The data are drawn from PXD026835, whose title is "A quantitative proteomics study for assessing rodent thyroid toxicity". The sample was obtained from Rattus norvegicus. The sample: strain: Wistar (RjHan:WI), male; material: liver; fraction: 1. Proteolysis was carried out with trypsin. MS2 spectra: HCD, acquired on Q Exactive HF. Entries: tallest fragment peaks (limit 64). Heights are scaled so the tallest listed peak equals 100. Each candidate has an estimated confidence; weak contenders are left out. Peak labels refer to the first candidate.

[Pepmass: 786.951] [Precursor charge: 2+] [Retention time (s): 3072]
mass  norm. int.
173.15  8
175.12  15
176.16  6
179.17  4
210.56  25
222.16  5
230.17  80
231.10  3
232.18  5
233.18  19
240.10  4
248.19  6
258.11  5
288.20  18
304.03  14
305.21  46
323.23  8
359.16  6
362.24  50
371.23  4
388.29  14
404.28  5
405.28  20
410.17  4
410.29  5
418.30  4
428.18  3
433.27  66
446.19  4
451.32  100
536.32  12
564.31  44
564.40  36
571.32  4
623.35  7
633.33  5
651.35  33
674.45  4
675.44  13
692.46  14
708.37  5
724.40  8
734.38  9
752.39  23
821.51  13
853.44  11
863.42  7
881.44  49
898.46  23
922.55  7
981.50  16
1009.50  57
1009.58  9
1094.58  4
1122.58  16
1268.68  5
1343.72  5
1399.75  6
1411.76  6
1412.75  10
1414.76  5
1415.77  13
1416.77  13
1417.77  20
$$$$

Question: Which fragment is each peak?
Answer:
| m/z | ion |
|---|---|
| 451.32 | y1 +K(tmtpro) |
| 564.40 | y2 +I |
| 692.46 | y3 +Q |
| 821.51 | y4 +E |
| 922.55 | y5 +T |
| 1009.58 | y6 +S |
| 362.24 | b1 +(tmtpro)-G |
| 433.27 | b2 +A |
| 564.31 | b3 +M |
| 651.35 | b4 +S |
| 752.39 | b5 +T |
| 881.44 | b6 +E |
| 1009.50 | b7 +Q |
| 1122.58 | b8 +I |
| 674.45 | y3-H2O |
| 675.44 | y3-NH3 |
| 633.33 | b4-H2O |
| 734.38 | b5-H2O |
| 863.42 | b6-H2O |
| 405.28 | a2 |
| 536.32 | a3 |
| 623.35 | a4 |
| 724.40 | a5 |
| 853.44 | a6 |
| 981.50 | a7 |
| 1094.58 | a8 |
| 231.10 | int TE |
| 240.10 | int EQ-H2O |
| 258.11 | int EQ |
| 359.16 | int TEQ |
| 446.19 | int STEQ |
| 305.21 | cleaved tag |

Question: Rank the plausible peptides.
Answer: (tmtpro)-GAMSTEQIK(tmtpro) (99%)